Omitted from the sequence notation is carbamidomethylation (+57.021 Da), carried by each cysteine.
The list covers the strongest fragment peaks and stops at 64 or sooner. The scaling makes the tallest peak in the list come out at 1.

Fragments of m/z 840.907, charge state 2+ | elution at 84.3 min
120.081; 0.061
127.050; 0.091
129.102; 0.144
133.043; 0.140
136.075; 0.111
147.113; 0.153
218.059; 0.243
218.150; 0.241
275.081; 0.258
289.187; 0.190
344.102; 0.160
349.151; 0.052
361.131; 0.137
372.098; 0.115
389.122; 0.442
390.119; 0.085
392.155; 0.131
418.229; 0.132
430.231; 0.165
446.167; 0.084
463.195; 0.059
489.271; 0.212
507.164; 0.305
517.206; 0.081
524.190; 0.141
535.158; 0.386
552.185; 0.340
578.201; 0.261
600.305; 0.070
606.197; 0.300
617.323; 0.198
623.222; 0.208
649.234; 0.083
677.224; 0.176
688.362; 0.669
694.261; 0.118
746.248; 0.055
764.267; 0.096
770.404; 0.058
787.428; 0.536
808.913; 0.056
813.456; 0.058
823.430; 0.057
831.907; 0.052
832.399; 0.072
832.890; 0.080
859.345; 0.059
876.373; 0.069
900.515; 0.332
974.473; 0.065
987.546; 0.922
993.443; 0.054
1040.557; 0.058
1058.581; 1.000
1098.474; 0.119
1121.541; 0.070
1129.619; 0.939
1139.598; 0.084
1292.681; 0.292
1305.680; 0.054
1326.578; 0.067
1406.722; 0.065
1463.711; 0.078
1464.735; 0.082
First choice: CGGNYAASLVAQAEAAK, probability 99%
Modified residues: only the fixed ones
Backbone bonds with an ion: 15 of 16
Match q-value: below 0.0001
Order not shown by the fragments: C1-G2
What each peak is: 147.113 = y1 +K, 218.150 = y2 +A, 289.187 = y3 +A, 418.229 = y4 +E, 489.271 = y5 +A, 617.323 = y6 +Q, 688.362 = y7 +A, 787.428 = y8 +V, 900.515 = y9 +L, 987.546 = y10 +S, 1058.581 = y11 +A, 1129.619 = y12 +A, 1292.681 = y13 +Y, 1406.722 = y14 +N, 218.059 = b2 +CG, 275.081 = b3 +G, 389.122 = b4 +N, 552.185 = b5 +Y, 623.222 = b6 +A, 694.261 = b7 +A, 993.443 = b10 +SLV, 129.102 = y1-H2O, 770.404 = y8-NH3, 372.098 = b4-NH3, 535.158 = b5-NH3, 606.197 = b6-NH3, 764.267 = b8-NH3, 876.373 = b9-H2O, 133.043 = a1, 361.131 = a4, 524.190 = a5, 349.151 = NYA internal, 392.155 = GGNY internal, 136.075 = immonium Y

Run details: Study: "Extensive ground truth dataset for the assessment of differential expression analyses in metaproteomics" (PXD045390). Protease: trypsin. Instrument used: Orbitrap Exploris 480. Fragmentation used: HCD.